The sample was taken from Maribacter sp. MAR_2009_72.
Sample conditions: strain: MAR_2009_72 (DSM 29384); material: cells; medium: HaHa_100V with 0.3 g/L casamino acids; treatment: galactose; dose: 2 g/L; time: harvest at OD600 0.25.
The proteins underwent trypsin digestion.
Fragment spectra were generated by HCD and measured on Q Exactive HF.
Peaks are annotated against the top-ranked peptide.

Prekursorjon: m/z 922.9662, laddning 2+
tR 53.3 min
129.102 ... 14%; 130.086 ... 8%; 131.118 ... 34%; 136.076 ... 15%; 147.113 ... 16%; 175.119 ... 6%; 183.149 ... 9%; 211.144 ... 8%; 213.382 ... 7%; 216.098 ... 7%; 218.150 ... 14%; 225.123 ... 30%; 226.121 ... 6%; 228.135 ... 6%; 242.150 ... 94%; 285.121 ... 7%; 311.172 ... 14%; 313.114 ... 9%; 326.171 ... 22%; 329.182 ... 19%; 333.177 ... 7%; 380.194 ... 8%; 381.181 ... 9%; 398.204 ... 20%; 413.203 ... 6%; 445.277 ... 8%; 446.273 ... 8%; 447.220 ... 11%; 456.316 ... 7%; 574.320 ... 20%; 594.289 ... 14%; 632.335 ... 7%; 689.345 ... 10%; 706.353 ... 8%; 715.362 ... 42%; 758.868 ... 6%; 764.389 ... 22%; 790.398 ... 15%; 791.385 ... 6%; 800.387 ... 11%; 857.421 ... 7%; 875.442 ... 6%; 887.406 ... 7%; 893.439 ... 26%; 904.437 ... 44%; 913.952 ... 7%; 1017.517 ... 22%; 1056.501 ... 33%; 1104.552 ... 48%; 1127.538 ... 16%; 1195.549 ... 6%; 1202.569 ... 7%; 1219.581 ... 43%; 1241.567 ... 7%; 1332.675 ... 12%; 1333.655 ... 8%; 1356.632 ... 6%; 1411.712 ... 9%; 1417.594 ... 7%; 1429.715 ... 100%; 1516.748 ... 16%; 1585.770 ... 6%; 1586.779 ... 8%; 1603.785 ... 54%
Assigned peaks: y1 147.113, y2 218.150, y4 445.277, y5 574.320, y6 689.345, y7 790.398, y8 904.437, y9 1017.517, y10 1104.552, y11 1219.581, y12 1332.675, y13 1429.715, y13++ 715.362, y14 1516.748, y15 1603.785, b2 242.150, b3 329.182, y1-H2O 129.102, y1-NH3 130.086, y8-NH3 887.406, y13-H2O 1411.712, y13-H2O++ 706.353, y15-H2O 1585.770, y16-H2O++ 857.421, b2-NH3 225.123, b3-H2O 311.172, b4-H2O 398.204, precursor-H2O++ 913.952, internal PL-CO 183.149, internal PL 211.144, internal QS 216.098, internal LN 228.135, internal PLD 326.171, internal SPLD 413.203, y15-H2O isotope 1586.779
Ranked matches:
1) LQSSPLDSLNTDENLAK 0.99
Modifications: none | Calculated monoisotopic mass: 1843.9163 Da | Error: +0.8 ppm | Cleavages seen: 14 of 16